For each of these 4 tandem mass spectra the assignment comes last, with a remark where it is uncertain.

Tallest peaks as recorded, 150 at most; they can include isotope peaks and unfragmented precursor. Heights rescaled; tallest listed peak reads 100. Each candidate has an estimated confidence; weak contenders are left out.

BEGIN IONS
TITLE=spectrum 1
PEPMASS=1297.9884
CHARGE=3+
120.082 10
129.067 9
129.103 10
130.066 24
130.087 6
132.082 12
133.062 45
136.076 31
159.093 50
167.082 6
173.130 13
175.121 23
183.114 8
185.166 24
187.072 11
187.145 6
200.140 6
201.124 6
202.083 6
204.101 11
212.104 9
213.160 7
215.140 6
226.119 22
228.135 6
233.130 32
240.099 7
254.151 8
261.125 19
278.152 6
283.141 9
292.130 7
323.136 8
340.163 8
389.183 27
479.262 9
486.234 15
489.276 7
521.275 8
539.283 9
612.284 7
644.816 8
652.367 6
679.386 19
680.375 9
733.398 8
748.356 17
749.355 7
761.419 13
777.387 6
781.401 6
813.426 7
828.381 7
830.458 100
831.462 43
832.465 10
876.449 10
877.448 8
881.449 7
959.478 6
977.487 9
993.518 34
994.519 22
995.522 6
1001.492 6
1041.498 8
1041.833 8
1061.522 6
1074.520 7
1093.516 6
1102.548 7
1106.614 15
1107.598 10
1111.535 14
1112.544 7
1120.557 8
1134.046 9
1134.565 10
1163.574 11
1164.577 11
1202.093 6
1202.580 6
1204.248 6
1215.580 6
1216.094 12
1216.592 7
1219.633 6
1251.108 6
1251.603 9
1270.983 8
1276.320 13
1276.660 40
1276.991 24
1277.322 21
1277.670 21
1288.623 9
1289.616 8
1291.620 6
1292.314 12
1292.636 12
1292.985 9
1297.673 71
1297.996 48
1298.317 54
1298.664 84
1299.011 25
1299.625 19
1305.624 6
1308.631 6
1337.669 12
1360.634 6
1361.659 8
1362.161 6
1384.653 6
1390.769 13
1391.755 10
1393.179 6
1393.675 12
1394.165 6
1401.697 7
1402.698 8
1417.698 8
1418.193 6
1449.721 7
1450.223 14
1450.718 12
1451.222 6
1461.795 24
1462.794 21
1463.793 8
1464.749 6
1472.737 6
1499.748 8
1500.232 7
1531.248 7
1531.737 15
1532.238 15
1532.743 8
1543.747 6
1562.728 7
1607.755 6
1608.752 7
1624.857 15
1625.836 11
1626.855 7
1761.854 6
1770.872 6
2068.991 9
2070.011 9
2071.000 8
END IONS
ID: VRDDM(ox)LLAASEALAAQVTEEHYANGLIYPPFSNIR as its M+1 isotope
Confidence in the match: fair
Marked peaks:
ion	m/z
Imm-F	120.082
Imm-Y	136.076
y1	175.121
b4	486.234
y4	489.276
b12++	644.816
y6	733.398
y7-NH3	813.426
y7	830.458
y7 13C	831.462
y7 13C2	832.465
y15++	881.449
y8	993.518
y8 13C	994.519
y8 13C2	995.522
b9	1001.492
y9	1106.614
b21++	1134.046
b22++	1215.580
b23++	1251.108
b23++ 13C	1251.603
precursor-CH4SO+++	1276.320
precursor-CH4SO+++ 13C	1276.660
precursor-CH4SO+++ 13C2	1276.991
precursor-CH4SO+++ 13C3	1277.322
b12	1288.623
b12 13C	1289.616
b24-NH3++	1299.625
y24++	1337.669
b13-NH3	1384.653
y12	1390.769
b26++	1393.179
b26++ 13C	1393.675
b26++ 13C2	1394.165
b13	1401.697
b13 13C	1402.698
b27++	1449.721
b27++ 13C	1450.223
b27++ 13C2	1450.718
b27++ 13C3	1451.222
y13	1461.795
y13 13C	1462.794
y13 13C2	1463.793
b14	1472.737
b28++	1531.248
b28++ 13C	1531.737
b28++ 13C2	1532.238
b28++ 13C3	1532.743
y14	1624.857
b17	1770.872

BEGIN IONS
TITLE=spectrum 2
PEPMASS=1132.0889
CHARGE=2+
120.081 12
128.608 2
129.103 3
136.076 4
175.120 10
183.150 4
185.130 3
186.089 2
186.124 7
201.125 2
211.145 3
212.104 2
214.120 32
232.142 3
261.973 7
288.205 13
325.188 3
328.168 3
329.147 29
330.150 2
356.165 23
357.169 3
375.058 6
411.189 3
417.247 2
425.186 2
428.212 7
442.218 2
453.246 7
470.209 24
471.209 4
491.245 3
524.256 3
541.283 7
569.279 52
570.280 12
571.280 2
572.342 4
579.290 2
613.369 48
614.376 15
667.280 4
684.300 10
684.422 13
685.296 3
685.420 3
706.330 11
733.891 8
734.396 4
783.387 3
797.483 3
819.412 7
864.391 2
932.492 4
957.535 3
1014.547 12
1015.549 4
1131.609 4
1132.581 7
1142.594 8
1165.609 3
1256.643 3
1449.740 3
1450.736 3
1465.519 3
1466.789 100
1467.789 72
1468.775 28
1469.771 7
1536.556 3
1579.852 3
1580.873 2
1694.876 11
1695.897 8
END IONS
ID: C(pyrocam)LVNVDIPLNQGC(cam)LAPVEIR
Confidence in the match: fair
Marked peaks:
ion	m/z
y1	175.120
IP-CO internal	183.150
LA internal	185.130
QG internal	186.089
VN-CO internal	186.124
IP internal	211.145
VN internal	214.120
y2	288.205
PLN internal	325.188
a3	328.168
NVD internal	329.147
NVD internal 13C	330.150
b3	356.165
b3 13C	357.169
y3	417.247
VNVD internal	428.212
PLNQ internal	453.246
b4	470.209
b4 13C	471.209
a5	541.283
b5	569.279
b5 13C	570.280
b5 13C2	571.280
y5	613.369
y5 13C	614.376
b6-NH3	667.280
b6	684.300
y13++	733.891
y13++ 13C	734.396
y7	797.483
y8	957.535
y9	1014.547
y9 13C	1015.549
y10	1142.594
y11	1256.643
y13-NH3	1449.740
y13-NH3 13C	1450.736
y13	1466.789
y13 13C	1467.789
y14	1579.852
y15	1694.876

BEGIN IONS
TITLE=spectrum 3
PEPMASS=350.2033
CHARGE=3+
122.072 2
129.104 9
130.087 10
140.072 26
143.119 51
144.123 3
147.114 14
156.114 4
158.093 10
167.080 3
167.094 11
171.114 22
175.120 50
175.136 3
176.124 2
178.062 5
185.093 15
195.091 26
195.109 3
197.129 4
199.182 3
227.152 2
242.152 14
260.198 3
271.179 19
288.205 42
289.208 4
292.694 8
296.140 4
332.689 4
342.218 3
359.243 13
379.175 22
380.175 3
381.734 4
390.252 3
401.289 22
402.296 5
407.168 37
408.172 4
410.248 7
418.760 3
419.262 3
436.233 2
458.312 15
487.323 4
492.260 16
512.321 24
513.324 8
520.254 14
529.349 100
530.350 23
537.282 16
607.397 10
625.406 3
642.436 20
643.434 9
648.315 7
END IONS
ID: (pyro)-ETGHIQILR
Confidence in the match: fair
Marked peaks:
ion	m/z
y1-NH3	158.093
GH-CO internal	167.094
y1	175.120
y1 13C	176.124
a2	185.093
GH internal	195.091
IQ internal	242.152
y2-NH3	271.179
y2	288.205
y2 13C	289.208
a4	379.175
a4 13C	380.175
y6-NH3++	381.734
y6++	390.252
y3	401.289
y3 13C	402.296
b4	407.168
b4 13C	408.172
y7-NH3++	410.248
y7++	418.760
y7++ 13C	419.262
GHIQ internal	436.233
a5	492.260
y4-NH3	512.321
y4-NH3 13C	513.324
b5	520.254
y4	529.349
y4 13C	530.350
y5-NH3	625.406
y5	642.436
y5 13C	643.434
b6	648.315

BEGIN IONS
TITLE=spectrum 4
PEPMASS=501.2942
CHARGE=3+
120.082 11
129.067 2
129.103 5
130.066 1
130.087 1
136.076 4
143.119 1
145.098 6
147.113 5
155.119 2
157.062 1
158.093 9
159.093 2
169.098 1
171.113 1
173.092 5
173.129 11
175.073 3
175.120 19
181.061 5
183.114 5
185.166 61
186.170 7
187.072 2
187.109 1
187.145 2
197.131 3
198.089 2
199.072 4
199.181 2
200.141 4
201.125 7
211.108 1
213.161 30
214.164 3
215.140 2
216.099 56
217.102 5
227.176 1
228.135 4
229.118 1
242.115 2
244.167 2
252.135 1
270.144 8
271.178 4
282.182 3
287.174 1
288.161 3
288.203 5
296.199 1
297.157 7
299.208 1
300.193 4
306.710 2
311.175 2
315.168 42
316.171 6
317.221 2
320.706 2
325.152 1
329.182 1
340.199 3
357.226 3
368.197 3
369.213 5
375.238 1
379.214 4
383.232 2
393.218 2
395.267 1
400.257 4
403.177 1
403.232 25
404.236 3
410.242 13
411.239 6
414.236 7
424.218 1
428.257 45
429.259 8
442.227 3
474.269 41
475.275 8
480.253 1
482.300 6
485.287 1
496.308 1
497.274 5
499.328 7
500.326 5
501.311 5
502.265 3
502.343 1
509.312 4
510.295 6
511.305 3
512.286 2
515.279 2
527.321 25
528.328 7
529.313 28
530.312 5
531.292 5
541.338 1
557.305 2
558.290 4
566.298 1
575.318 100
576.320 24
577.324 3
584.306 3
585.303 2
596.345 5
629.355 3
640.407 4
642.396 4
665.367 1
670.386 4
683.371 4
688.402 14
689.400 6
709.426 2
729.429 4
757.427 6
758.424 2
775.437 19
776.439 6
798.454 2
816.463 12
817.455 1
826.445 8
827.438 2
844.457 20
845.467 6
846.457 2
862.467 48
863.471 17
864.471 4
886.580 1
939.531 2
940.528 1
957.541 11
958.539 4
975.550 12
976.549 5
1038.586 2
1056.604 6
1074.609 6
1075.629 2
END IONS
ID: LVSQVISSLTAS(fo)LR
Confidence in the match: good
Modified residues: formylation on S12 | Share of listed intensity explained: 78%
Marked peaks:
ion	m/z
TA-CO internal	145.098
SS-H2O internal	157.062
y1-NH3	158.093
VS-H2O internal	169.098
TA internal	173.092
IS-CO internal	173.129
SS internal	175.073
y1	175.120
IS-H2O internal	183.114
a2	185.166
a2 13C	186.170
AS(fo) internal	187.072
VS internal	187.109
LT-CO internal	187.145
LT-H2O internal	197.131
SQ-H2O internal	198.089
QV-CO internal	200.141
IS internal	201.125
S(fo)L-H2O internal	211.108
b2	213.161
b2 13C	214.164
LT internal	215.140
SQ internal	216.099
SQ internal 13C	217.102
QV internal	228.135
S(fo)L internal	229.118
y2-NH3	271.178
b3-H2O	282.182
y5++	288.161
y2	288.203
VSQ-H2O internal	297.157
b3	300.193
VSQ internal	315.168
VSQ internal 13C	316.171
y7-H2O++	379.214
a4	400.257
y3	403.232
y3 13C	404.236
b4-H2O	410.242
VSQV internal	414.236
b4	428.257
b4 13C	429.259
y4	474.269
y4 13C	475.275
a5	499.328
b5-H2O	509.312
b5-NH3	510.295
b5	527.321
b5 13C	528.328
y5-H2O	557.305
y5-NH3	558.290
y5	575.318
y5 13C	576.320
y5 13C2	577.324
b6	640.407
y6-H2O	670.386
y6	688.402
y6 13C	689.400
b7-H2O	709.426
y7-H2O	757.427
y7-H2O 13C	758.424
y7	775.437
y7 13C	776.439
y8-H2O	844.457
y8-H2O 13C	845.467
y8	862.467
y8 13C	863.471
y8 13C2	864.471
y9-H2O	957.541
y9-H2O 13C	958.539
y9	975.550
y9 13C	976.549
y10-H2O	1056.604

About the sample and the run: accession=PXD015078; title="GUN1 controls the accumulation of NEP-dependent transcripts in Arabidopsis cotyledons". The sample comes from Arabidopsis thaliana. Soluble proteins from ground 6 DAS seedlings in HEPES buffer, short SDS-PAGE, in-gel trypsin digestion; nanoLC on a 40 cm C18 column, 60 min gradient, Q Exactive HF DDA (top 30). Proteins were cut into peptides with trypsin.